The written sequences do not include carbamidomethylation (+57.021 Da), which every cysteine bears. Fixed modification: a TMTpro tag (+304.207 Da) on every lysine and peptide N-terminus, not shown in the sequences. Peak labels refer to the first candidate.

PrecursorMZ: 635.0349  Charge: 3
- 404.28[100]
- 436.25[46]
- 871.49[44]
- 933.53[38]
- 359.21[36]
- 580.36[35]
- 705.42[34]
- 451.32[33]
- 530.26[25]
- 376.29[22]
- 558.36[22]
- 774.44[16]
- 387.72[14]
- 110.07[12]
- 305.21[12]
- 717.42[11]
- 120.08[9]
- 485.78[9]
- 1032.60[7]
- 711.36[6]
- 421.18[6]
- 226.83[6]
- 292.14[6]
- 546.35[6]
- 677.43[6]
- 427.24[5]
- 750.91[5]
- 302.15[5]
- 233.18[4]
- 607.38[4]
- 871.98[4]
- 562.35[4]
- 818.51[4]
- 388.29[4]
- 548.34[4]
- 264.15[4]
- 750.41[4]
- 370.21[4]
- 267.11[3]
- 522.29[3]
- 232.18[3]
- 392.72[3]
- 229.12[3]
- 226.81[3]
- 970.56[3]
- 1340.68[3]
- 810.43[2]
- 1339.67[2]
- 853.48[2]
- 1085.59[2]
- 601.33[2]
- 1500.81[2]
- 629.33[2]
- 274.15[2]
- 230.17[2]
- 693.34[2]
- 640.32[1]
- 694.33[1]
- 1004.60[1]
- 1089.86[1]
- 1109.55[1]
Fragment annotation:
mz,ion
451.32,y1
580.36,y2
717.42,y3
359.21,y3++
774.44,y4
387.72,y4++
871.49,y5
436.25,y5++
970.56,y6
485.78,y6++
1085.59,y7
750.41,y11++
404.28,b1
558.36,b3
705.42,b4
818.51,b5
933.53,b6
1032.60,b7
562.35,y2-H2O
853.48,y5-H2O
427.24,y5-H2O++
376.29,a1
677.43,a4
1004.60,a7
229.12,int(ID)
267.11,int(HE)
292.14,int(PGH)
302.15,int(PGF)
421.18,int(PGHE)
530.26,int(PGFID)
629.33,int(PGFIDV)
110.07,Imm-H
120.08,Imm-F
305.21,intact tag
750.91,y11++ isotope
Peptide candidates:
#1 VPGFIDVPGHEK, 0.99
Mods: only the fixed ones | Formula: C76[13C]14H141N17[15N]4O23 | Monoisotopic mass: 1902.0860 Da | Mass error: -1.7 ppm | Share of listed intensity explained: 88% | Cleavages seen: 10 of 11 | Neutral mass: 1902.083 Da | Residues whose order the peaks leave open: P2-G3

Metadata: Digestion was done with trypsin. Measured on Orbitrap Fusion Lumos.